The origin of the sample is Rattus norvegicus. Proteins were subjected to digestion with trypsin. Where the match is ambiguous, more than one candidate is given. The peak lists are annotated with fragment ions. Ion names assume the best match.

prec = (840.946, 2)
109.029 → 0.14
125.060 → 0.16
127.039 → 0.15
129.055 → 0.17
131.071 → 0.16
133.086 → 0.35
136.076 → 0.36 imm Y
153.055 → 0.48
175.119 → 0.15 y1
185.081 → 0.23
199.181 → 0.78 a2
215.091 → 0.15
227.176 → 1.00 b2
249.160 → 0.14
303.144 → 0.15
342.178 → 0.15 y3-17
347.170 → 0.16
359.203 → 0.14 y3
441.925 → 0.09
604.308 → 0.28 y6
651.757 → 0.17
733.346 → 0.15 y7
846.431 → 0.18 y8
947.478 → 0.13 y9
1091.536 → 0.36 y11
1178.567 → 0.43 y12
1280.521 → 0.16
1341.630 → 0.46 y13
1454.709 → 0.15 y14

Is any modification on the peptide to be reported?
Yes. Reportable: deamidation on Q10.

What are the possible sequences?
LLIYSGSTLQ[Deamidated]SGTPSR [high, 99%]

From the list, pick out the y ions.
y1, y3, y6, y7, y8, y9, y11, y12, y13 and y14.

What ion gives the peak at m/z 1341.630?
Ion y13 is the peak at m/z 1341.630: the last 13 residues (YSGSTLQSGTPSR), charge 1+.